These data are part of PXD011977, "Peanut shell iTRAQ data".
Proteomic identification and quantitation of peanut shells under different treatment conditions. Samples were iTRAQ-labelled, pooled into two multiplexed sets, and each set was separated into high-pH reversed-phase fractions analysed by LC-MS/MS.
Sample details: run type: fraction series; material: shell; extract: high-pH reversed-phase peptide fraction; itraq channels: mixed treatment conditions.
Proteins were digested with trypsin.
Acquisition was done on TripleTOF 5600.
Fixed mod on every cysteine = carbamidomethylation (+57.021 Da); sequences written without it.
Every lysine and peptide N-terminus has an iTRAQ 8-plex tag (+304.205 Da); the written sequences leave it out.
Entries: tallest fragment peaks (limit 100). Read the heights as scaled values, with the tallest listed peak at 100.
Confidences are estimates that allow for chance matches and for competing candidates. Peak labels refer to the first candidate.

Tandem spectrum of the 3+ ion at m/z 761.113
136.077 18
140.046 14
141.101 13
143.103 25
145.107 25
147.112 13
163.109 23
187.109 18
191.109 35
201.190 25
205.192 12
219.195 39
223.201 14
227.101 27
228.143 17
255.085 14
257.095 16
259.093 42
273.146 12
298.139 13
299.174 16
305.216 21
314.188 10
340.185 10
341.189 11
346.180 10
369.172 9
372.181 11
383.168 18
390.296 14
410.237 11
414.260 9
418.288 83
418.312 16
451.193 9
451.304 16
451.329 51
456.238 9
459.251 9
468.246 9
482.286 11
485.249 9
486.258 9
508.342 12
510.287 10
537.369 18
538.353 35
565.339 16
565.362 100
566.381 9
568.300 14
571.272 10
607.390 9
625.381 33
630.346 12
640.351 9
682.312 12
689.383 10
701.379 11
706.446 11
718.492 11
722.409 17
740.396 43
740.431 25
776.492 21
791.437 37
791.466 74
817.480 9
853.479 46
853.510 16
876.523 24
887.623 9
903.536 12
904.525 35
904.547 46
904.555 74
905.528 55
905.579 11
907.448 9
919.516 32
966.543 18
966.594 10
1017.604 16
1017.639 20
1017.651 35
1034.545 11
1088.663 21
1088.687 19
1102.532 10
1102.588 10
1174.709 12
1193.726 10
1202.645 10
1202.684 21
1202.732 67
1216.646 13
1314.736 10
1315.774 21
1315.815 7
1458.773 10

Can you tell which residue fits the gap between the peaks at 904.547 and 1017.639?
Observed difference: 113.092. Matching residue: leucine or isoleucine (L/I). Residue mass: 113.084.

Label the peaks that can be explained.
565.362: b2+, 791.466: b4+, 1202.732: b8+, 904.547: b5+, 853.479: y5+, 740.396: y4+, 538.353: y2+, 625.381: y3+, 1315.774: b9+, 1088.663: b7+, 305.216: whole tag, 1017.639: b6+, 537.369: a2+, 722.409: y4-H2O+, 299.174: int IAN, 390.296: a1+, 1193.726: y8+, 340.185: int PEI, 966.594: y6+

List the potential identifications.
LFPEIIANILLDSSK (confidence 0.99)

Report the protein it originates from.
protein-serine/threonine phosphatase (Ahy_A05g025018, A0A445D7P7), residues 355 to 369; it is shared, with other genes numbering 1.